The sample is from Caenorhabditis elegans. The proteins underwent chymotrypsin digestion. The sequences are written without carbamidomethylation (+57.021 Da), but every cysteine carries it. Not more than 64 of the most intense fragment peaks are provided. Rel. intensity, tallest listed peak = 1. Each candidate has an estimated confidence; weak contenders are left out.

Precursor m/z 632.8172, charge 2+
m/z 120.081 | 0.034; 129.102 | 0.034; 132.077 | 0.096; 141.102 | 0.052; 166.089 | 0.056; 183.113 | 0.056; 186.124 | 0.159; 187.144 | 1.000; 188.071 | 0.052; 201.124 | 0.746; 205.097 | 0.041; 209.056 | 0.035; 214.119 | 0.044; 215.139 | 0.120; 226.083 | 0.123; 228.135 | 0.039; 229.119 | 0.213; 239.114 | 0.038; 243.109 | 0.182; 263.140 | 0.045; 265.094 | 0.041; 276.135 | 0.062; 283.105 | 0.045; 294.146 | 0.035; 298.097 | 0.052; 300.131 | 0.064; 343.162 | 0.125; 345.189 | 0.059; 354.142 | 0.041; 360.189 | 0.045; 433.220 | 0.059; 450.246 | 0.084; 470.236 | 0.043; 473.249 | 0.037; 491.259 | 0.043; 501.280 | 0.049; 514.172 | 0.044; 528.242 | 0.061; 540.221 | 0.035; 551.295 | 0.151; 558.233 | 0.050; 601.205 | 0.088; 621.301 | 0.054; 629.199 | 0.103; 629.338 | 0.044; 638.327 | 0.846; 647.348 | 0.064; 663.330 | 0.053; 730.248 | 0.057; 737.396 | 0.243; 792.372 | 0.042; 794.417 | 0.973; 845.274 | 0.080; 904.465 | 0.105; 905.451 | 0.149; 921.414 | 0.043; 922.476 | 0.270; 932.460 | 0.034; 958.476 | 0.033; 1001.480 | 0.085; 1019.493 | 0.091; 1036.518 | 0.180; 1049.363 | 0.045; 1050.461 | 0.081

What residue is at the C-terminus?
Phenylalanine, i.e. F.

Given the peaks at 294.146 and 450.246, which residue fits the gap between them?
The residue mass of arginine (R) is 156.101, which matches the gap of 156.100.

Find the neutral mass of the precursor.
It is 1263.620 Da, since (m/z − 1.00728) × 2 gives that value.

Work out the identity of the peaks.
166.089 (y1+ +F), 294.146 (y2+ +Q), 450.246 (y3+ +R), 551.295 (y4+ +T), 638.327 (y5+ +S), 737.396 (y6+ +V), 794.417 (y7+ +G), 922.476 (y8+ +Q), 1036.518 (y9+ +N), 229.119 (b2+ +DL), 343.162 (b3+ +N), 528.242 (b5+ +QG), 276.135 (y2-H2O+), 433.220 (y3-NH3+), 621.301 (y5-NH3+), 904.465 (y8-H2O+), 905.451 (y8-NH3+), 1019.493 (y9-NH3+), 201.124 (a2+), 228.135 (int(LN)), 243.109 (int(NQ)), 300.131 (int(NQG)), 345.189 (int(STR)), 473.249 (int(STRQ)), 120.081 (imm(F))

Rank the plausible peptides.
#1 DLNQGVSTRQF (prob. 99%)

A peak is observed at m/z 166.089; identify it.
m/z 166.089 = y1+; the last residue (F), charge 1+.